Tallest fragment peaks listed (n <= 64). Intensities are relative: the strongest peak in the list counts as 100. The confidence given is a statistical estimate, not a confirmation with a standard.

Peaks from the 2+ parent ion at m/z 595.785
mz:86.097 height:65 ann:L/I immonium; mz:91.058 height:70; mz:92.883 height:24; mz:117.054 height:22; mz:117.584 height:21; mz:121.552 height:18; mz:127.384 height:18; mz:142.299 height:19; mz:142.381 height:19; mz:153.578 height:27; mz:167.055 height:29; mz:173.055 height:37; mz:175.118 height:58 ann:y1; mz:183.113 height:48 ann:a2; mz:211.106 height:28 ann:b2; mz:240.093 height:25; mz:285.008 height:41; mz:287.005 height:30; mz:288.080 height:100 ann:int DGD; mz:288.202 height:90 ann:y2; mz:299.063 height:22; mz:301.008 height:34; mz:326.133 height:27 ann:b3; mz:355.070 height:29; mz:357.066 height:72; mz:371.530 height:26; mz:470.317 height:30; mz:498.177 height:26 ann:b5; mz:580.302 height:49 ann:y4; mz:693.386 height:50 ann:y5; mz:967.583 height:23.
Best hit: (pyro)-QVDGDLYEIR - almost certain
Modifications: cyclisation to pyroglutamate on the N-terminus
Elemental formula: C52H79N13O19
Share of listed intensity explained: 46%
Bond coverage: 6 of 9
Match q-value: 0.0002
Protein: Uncharacterized protein (NITMOv2_1741, A0A0K2GB14)
Protein positions: 114-123
Organism: Nitrospira moscoviensis
Residues whose order the peaks leave open: Q1-V2, G4-D5, Y7-E8

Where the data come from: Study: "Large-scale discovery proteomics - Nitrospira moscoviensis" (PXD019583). Sample species: Nitrospira moscoviensis. Experimental condition: run type: fraction series; strain: M-1; genome: NZ_CP011801.1; material: cells; medium: NOB mineral salts medium with nitrite; setting: membrane bioreactor, steady state; extract: soluble protein fraction, high pH reversed-phase fractionated; fraction: high pH fraction 2. The proteins were cleaved with trypsin. Source instrument: Q Exactive.